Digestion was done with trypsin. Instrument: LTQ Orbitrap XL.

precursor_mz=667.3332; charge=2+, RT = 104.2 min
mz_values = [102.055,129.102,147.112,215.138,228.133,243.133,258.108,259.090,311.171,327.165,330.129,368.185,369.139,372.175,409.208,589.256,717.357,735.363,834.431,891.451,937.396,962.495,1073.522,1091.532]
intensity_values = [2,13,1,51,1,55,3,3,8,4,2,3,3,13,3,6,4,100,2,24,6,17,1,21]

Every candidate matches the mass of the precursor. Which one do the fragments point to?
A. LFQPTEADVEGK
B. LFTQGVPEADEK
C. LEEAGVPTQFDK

LEEAGVPTQFDK, candidate C. How many b and y ions does each candidate match? 2 for A, 2 for B and 10 for C.

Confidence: confident
Assigned peaks: y6 735.363 | b2 243.133 | a2 215.138 | y8 891.451 | y10 1091.532 | y9 962.495 | y1-H2O 129.102 | b3 372.175 | int. PTQFD 589.256 | y6-H2O 717.357 | int. PTQ 327.165 | y3 409.208 | int. EE 259.090 | int. EAG 258.108 | y6²⁺ 368.185 | int. EEA 330.129 | y7 834.431 | imm(E) 102.055 | int. AGV 228.133 | y1 147.112 | y10-H2O 1073.522